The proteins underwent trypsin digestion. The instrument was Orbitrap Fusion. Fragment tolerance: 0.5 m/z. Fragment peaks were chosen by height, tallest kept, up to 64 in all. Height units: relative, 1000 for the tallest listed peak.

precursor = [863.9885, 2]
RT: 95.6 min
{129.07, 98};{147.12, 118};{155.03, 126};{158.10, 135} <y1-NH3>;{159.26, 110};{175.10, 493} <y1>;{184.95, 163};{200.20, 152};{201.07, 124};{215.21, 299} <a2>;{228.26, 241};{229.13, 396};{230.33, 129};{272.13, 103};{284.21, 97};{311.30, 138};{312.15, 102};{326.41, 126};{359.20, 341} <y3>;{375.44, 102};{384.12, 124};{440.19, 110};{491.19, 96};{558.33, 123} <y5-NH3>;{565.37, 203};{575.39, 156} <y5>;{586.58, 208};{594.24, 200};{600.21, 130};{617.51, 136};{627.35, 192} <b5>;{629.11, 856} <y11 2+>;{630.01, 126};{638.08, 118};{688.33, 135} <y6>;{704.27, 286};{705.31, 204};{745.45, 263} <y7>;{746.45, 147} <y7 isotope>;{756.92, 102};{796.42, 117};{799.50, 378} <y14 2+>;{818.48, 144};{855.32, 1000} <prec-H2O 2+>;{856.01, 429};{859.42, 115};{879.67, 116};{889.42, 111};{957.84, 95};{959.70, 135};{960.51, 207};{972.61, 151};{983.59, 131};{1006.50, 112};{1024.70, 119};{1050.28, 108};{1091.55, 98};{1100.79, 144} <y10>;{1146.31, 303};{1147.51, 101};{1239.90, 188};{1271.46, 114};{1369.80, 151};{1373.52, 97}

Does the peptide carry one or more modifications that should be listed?
None.

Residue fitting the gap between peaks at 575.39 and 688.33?
For a gap of 112.94, the match is leucine or isoleucine (L/I), with residue mass 113.08.

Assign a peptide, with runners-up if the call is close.
ELLDRELLGISEALR (confidence 99%)

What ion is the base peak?
mz=855.32; ion=prec-H2O 2+; description=the whole peptide after loss of water

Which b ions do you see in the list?
b5.

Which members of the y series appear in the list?
y1, y3, y5, y6, y7, y10, y11 and y14.